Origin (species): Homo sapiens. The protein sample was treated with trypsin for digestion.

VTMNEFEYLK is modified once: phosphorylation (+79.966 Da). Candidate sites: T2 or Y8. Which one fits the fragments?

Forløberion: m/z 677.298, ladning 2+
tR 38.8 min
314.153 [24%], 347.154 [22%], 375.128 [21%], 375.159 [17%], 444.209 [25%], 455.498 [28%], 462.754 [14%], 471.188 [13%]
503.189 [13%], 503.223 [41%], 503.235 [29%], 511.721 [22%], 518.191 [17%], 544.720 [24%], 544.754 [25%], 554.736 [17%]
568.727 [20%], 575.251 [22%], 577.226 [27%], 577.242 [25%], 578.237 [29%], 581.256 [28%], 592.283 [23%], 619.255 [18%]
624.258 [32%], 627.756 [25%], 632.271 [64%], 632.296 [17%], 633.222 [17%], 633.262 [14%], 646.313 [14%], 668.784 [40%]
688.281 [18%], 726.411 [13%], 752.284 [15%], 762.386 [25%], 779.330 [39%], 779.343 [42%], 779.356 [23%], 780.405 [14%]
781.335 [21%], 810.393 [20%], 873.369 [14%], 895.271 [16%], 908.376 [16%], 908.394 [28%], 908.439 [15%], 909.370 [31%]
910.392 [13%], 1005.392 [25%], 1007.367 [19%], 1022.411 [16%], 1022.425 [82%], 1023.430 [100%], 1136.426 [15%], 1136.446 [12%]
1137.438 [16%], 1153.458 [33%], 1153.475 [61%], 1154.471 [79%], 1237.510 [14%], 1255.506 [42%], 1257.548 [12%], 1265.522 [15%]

site: Y8 | peptide: VTMNEFEY[Phospho]LK. The assignment to Y8 agrees with y4 at 632.271, y5 at 779.343 and y7 at 1022.425, while the assignment to T2 does not.

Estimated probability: 99%
Interpreted peaks: 314.15 -> b3-H2O, 503.22 -> y3, 511.72 -> y7^2, 568.73 -> y8-NH3^2, 575.25 -> b5, 577.24 -> y8^2, 619.26 -> y9-NH3^2, 627.76 -> y9^2, 632.27 -> y4, 668.78 -> precursor-NH3^2, 779.34 -> y5, 908.38 -> y6, 1005.39 -> y7-NH3, 1022.43 -> y7, 1023.43 -> y7 13C, 1136.45 -> y8-NH3, 1153.46 -> y8